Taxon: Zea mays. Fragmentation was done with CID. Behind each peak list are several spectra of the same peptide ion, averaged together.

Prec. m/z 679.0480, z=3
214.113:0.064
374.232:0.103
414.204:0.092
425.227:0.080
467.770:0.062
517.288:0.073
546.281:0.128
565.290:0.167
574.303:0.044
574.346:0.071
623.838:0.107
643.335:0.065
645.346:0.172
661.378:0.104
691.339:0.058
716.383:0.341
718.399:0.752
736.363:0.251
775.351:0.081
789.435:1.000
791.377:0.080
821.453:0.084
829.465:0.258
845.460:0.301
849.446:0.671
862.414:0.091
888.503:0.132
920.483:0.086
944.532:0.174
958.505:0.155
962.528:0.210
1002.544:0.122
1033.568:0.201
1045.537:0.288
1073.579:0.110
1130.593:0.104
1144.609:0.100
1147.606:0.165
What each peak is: int(NV) = 214.113, y3 = 374.232, b9 2+ = 425.227, b11 2+ = 517.288, b12 2+ = 574.303, y5 = 574.346, b13 2+ = 623.838, y6 = 661.378, y7 = 718.399, b8 = 736.363, y8 = 789.435, a9 = 821.453, b9 = 849.446, y9 = 888.503, b10 = 962.528, y10 = 1002.544, b11 = 1033.568, y11 = 1073.579, b12 = 1147.606
Best candidate: GAVLSHGNLIANVAGSSLNIK
Est. probability: 0.99
Elemental formula: C88H151N27O28
Matched intensity: 61%
Cleavages seen: 10 of 20